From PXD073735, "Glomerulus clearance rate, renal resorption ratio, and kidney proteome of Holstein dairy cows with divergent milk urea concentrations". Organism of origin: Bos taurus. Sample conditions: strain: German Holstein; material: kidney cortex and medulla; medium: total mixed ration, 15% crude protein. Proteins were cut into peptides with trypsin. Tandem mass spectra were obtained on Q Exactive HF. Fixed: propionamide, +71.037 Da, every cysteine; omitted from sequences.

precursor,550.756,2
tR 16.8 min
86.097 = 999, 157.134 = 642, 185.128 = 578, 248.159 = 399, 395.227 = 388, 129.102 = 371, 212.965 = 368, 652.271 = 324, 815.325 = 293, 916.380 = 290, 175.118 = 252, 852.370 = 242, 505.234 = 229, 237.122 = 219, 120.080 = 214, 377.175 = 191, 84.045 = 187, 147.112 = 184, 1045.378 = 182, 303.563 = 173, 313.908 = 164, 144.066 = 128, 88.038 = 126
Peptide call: IATYM(+15.99)QSDR, 99%
Share of listed intensity explained: 58%
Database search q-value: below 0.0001
Taxon: Bos taurus
Precursor neutral mass: 1099.497 Da
Order not fixed by the main ion series: I1-A2, S7-D8
Fragment ions: 86.10 = L/I immonium, 157.13 = a2, 185.13 = b2, 652.27 = y5, 815.33 = y6, 916.38 = y7, 175.12 = y1, 505.23 = y4, 377.18 = y3, 84.05 = Q-NH3 immonium, 88.04 = D immonium